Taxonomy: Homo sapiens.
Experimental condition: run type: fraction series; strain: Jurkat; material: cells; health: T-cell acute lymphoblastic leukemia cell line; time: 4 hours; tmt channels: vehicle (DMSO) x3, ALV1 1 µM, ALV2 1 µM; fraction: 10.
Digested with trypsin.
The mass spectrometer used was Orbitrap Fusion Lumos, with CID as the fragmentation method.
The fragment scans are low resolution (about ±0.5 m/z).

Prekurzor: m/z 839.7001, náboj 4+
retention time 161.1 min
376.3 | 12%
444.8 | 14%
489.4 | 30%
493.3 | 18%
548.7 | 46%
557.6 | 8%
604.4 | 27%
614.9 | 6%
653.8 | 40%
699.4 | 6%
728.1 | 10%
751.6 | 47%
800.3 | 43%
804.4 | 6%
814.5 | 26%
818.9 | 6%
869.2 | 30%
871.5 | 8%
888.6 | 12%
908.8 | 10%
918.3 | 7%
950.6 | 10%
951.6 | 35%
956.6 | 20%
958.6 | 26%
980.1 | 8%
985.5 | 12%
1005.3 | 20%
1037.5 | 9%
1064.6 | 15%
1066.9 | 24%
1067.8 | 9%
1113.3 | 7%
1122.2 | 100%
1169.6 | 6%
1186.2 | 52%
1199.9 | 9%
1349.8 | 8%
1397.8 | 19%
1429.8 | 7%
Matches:
- [+229.1629]-ILNEDGSPNLDFK[+229.1629]PEDQPHFDIK[+229.1629] (prob. 0.99)
Mods: a TMT 6/10/11-plex tag on the N-terminus, a TMT 6/10/11-plex tag on K13 and a TMT 6/10/11-plex tag on K23
Molecular formula: C143[13C]12H238N33[15N]3O46
Monoisotopic mass: 3354.7705 Da
Precursor mass error: +0.2 ppm
Share of listed intensity explained: 83%
Backbone bonds with an ion: 14 of 22
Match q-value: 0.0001
From protein: Neudesin (NENF, Q9UMX5)
Location: 147-169
Measured neutral mass: 3354.771 Da
Residues the ladder does not order: L2-D5, G6-S7, P8-N9, L10-D11, F12-K13, P14-E15
Fragment matches:
| m/z | ion |
|---|---|
| 376.3 | y1 |
| 444.8 | y5²⁺ |
| 489.4 | y2 |
| 493.3 | y6²⁺ |
| 557.6 | y7²⁺ |
| 604.4 | y3 |
| 614.9 | y8²⁺ |
| 653.8 | y12³⁺ |
| 728.1 | y10²⁺ |
| 751.6 | y4 |
| 800.3 | y16³⁺ |
| 814.5 | b5 |
| 869.2 | b19³⁺ |
| 888.6 | y5 |
| 918.3 | b20³⁺ |
| 951.6 | b13²⁺ |
| 956.6 | b21³⁺ |
| 958.6 | b7 |
| 980.1 | y12²⁺ |
| 985.5 | y6 |
| 1005.3 | y22³⁺ |
| 1037.5 | y13²⁺ or b8-H2O |
| 1064.6 | b15²⁺ |
| 1113.3 | b16-H2O²⁺ |
| 1122.2 | b16²⁺ |
| 1169.6 | b9 |
| 1186.2 | b17²⁺ |
| 1199.9 | y16²⁺ |
| 1397.8 | b11 |